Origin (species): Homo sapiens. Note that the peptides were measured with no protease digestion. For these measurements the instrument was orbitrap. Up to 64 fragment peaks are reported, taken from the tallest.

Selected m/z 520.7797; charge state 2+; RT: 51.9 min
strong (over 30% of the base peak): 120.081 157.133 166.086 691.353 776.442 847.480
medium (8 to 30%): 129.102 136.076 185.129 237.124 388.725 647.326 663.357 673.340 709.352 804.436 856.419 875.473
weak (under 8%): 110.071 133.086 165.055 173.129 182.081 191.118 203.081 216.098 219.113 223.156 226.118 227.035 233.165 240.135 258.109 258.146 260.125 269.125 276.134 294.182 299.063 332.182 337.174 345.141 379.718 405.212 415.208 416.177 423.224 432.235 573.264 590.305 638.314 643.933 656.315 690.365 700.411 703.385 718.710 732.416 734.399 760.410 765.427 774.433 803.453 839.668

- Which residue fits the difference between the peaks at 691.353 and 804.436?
  Difference 113.083, in line with leucine or isoleucine (L/I) (residue mass 113.084).

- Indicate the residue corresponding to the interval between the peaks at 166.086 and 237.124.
  The peaks are 71.038 apart, matching alanine (A) with residue mass 71.037.

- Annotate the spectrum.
  120.081 is immonium F | 166.086 is y1 | 776.442 is a7 | 847.480 is a8 | 157.133 is int. LA-CO | 691.353 is b6 | 804.436 is b7 | 663.357 is a6 | 673.340 is b6-H2O | 237.124 is y2 | 875.473 is b8 | 185.129 is int. LA | 219.113 is y2-H2O | 432.235 is b3 | 765.427 is y7 | 337.174 is b6-H2O++ | 276.134 is b2 | 590.305 is b5 | 260.125 is int. TGT | 415.208 is b3-NH3

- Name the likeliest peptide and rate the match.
  FQRTGTLAF (0.99)

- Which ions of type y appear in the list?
  y1, y2 and y7.

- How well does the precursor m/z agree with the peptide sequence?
  Error -0.2 ppm vs. calculated m/z 520.7798.

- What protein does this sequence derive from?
  Arachidonate 5-lipoxygenase-activating protein (ALOX5AP, P20292), residues 42 to 50.